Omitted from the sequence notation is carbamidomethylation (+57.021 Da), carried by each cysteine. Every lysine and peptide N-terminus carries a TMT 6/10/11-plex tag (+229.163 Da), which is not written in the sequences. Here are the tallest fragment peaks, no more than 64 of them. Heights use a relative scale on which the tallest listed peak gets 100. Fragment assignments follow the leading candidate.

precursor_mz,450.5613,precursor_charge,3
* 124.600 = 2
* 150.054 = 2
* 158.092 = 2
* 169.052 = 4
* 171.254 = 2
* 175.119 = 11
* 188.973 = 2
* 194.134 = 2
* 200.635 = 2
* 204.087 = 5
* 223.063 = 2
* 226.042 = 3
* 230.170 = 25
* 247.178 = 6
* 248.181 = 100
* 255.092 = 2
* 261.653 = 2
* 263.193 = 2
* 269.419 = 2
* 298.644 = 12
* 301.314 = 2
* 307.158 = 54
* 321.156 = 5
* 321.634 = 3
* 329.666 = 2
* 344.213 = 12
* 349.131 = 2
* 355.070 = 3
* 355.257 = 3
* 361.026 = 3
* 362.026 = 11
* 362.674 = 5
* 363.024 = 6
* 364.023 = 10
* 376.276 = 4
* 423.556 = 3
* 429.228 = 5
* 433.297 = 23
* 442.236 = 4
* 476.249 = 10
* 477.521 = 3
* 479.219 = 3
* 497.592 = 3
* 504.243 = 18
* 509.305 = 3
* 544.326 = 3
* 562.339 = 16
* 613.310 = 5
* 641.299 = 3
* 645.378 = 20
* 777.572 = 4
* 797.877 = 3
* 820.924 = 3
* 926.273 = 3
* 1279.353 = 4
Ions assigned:
376.276  y1 +K
433.297  y2 +G
562.339  y3 +E
344.213  b1 +N
504.243  b2 +C
641.299  b3 +H
321.156  b3++
544.326  y3-H2O
645.378  y4-CH4SO
476.249  a2
613.310  a3
429.228  p-CH4SO+++
230.170  cleaved tag
Peptide call: NCHM(+15.99)EGK
Chance of being right: 99%
Also possible: n/a
Mods: oxidation on M4
Molecular formula: C49[13C]8H94N14[15N]2O17S2
Theoretical neutral mass: 1348.6633 Da
Bonds covered: 6 of 6
Protein: Integrin alpha-1 (ITGA1, P56199)
Location: 687-693

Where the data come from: Sample from Homo sapiens. Protein cleavage by trypsin. Recorded with HCD fragmentation (instrument: Q Exactive).